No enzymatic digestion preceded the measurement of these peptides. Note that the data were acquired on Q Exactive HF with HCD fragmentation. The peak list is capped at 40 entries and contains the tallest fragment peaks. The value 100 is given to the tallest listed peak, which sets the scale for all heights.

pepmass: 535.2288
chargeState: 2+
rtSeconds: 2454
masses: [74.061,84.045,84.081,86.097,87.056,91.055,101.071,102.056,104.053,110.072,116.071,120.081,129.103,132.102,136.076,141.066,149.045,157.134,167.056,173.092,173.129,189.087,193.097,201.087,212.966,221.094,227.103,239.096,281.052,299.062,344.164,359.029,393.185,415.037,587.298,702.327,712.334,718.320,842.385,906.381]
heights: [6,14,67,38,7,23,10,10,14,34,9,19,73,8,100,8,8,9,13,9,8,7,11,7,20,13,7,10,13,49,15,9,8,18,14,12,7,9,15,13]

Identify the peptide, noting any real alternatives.
YGM(+15.99)DSRPPM, 99%

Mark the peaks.
* 344.164 = y3
* 587.298 = y5
* 702.327 = y6
* 906.381 = y8
* 221.094 = b2
* 842.385 = y8-CH4SO
* 193.097 = a2
* 104.053 = Imm-M
* 136.076 = Imm-Y